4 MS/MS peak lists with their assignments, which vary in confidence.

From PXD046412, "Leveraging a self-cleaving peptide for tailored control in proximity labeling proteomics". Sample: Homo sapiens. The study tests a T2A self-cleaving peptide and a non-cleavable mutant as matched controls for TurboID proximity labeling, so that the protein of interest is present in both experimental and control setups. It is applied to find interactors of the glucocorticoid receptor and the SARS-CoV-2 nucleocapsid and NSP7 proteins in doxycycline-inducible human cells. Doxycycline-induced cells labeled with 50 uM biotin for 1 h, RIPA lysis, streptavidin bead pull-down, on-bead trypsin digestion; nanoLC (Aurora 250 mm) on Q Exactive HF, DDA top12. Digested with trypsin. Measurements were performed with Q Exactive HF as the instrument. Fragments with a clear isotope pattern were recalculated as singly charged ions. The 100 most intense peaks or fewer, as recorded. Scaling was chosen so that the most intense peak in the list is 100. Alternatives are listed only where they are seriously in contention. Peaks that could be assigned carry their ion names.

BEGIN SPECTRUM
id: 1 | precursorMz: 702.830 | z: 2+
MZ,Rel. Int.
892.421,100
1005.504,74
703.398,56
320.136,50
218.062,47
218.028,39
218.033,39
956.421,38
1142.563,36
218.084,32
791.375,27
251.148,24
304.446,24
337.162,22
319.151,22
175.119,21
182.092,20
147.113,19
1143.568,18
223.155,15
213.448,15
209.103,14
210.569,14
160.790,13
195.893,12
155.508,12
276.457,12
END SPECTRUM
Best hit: no confident match
Observed mass: 1403.645 Da

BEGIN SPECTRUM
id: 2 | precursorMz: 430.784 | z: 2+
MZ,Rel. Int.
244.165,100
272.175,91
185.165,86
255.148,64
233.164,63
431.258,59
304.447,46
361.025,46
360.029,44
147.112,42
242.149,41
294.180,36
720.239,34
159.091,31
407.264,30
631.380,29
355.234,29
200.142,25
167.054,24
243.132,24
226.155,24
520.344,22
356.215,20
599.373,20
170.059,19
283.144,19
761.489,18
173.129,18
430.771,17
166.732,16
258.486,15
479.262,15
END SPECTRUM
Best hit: no peptide assigned
Observed mass: 859.553 Da

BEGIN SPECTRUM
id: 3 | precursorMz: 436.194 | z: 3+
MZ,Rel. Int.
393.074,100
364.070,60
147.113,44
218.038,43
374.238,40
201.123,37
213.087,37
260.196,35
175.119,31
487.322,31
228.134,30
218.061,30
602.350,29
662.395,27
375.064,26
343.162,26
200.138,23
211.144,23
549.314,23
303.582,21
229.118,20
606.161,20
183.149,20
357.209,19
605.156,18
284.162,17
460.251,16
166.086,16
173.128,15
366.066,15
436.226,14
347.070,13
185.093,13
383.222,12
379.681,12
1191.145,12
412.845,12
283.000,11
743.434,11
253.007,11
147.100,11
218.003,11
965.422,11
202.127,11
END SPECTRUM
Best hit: not identified
Observed mass: 1305.560 Da

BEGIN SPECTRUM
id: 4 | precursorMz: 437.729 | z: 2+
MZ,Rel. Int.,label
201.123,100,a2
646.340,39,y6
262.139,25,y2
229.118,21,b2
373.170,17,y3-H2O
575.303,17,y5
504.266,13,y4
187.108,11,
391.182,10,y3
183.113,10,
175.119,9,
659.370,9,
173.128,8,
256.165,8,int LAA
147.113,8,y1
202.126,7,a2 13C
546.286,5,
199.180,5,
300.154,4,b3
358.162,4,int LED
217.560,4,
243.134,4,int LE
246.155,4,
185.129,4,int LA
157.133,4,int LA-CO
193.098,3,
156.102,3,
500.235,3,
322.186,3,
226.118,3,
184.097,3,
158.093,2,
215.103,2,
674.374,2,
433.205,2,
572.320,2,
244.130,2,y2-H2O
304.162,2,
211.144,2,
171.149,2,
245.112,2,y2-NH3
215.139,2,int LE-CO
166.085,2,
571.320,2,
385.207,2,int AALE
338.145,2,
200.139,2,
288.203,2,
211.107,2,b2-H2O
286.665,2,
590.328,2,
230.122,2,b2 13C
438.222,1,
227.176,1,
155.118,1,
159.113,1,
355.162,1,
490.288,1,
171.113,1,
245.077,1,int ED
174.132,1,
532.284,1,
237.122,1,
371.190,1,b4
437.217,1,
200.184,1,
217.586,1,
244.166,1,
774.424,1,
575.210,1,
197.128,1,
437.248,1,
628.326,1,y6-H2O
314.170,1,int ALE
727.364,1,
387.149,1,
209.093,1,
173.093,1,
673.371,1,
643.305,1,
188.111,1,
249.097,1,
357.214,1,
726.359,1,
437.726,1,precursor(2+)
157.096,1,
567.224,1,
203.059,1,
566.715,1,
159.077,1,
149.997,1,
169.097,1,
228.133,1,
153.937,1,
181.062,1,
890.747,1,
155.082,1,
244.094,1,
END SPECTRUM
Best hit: DLAALEDK, probability 95%
Formula: C37H63N9O15 | From protein: Spectrin alpha chain, non-erythrocytic 1 (SPTAN1, Q13813) | Taxon: Homo sapiens | Observed mass: 873.443 Da